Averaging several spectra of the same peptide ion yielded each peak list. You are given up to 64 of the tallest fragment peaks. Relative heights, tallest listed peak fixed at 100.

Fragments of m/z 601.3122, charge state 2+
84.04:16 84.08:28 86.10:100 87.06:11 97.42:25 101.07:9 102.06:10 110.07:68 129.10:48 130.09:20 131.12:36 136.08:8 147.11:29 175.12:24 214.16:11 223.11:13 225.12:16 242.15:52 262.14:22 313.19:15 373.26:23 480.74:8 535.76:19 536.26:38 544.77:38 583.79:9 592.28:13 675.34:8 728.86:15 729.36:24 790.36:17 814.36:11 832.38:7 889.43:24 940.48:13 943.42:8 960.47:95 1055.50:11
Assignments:
- y1 +K, 147.11
- y2 +D, 262.14
- y5 +RQE, 675.34
- y6 +D, 790.36
- y7 +V, 889.43
- y8 +A, 960.47
- y8^2, 480.74
- y9^2 +Q, 544.77
- b2 +IQ, 242.15
- b3 +A, 313.19
- b8, 940.48
- b9 +D, 1055.50
- y1-H2O, 129.10
- y1-NH3, 130.09
- y9-H2O^2, 535.76
- y9-NH3^2, 536.26
- b2-NH3, 225.12
- a2, 214.16
- E-H2O immonium, 84.04
- K-NH3 immonium, 84.08
- L/I immonium, 86.10
- Q immonium, 101.07
- E immonium, 102.06
Putative peptide: IQAVDRQEDK
Estimated confidence: 99%
Modified residues: none | Elemental formula: C49H84N16O19 | Theoretical neutral mass: 1200.6099 Da | Matched intensity: 69% | Bond coverage: 7 of 9 | Species: Escherichia coli | Order not fixed by the main ion series: R6-E8

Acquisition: The origin of the sample is Escherichia coli. MS2 fragmentation method: HCD.